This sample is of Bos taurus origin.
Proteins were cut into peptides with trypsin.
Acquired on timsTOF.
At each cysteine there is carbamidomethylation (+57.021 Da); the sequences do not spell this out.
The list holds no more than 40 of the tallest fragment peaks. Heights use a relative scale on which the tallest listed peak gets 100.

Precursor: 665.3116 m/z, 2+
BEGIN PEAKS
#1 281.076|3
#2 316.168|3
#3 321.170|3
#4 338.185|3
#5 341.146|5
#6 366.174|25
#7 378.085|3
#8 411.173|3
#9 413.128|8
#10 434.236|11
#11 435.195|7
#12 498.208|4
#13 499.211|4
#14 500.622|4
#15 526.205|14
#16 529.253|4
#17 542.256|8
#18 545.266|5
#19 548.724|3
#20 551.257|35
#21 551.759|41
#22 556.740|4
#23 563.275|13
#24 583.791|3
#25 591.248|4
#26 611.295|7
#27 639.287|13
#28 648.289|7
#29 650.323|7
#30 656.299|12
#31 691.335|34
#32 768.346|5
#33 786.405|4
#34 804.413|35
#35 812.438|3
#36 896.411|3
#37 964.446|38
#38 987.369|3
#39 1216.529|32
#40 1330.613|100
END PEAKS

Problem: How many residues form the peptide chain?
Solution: A total of 11 residues.

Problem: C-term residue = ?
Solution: R = arginine.

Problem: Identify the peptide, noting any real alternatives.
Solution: LDHCLQETSAR (99%)

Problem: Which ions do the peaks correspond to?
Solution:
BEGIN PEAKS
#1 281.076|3 [unknown]
#2 316.168|3 [unknown]
#3 321.170|3 [unknown]
#4 338.185|3 [a3]
#5 341.146|5 [unknown]
#6 366.174|25 [b3]
#7 378.085|3 [unknown]
#8 411.173|3 [unknown]
#9 413.128|8 [unknown]
#10 434.236|11 [y4]
#11 435.195|7 [unknown]
#12 498.208|4 [a4]
#13 499.211|4 [unknown]
#14 500.622|4 [unknown]
#15 526.205|14 [b4]
#16 529.253|4 [unknown]
#17 542.256|8 [y9-H2O++]
#18 545.266|5 [y5-H2O]
#19 548.724|3 [unknown]
#20 551.257|35 [y9++]
#21 551.759|41 [y9++ 13C]
#22 556.740|4 [unknown]
#23 563.275|13 [y5]
#24 583.791|3 [unknown]
#25 591.248|4 [unknown]
#26 611.295|7 [a5]
#27 639.287|13 [b5]
#28 648.289|7 [unknown]
#29 650.323|7 [unknown]
#30 656.299|12 [p-H2O++]
#31 691.335|34 [y6]
#32 768.346|5 [unknown]
#33 786.405|4 [y7-H2O]
#34 804.413|35 [y7]
#35 812.438|3 [unknown]
#36 896.411|3 [unknown]
#37 964.446|38 [y8]
#38 987.369|3 [unknown]
#39 1216.529|32 [y10]
#40 1330.613|100 [unknown]
END PEAKS

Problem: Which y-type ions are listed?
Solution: y4, y5, y6, y7, y8, y9 and y10.

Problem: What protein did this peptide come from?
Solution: GH3 domain containing (GHDC, F1MRP0), residues 463 to 473 (shared; other genes: 1).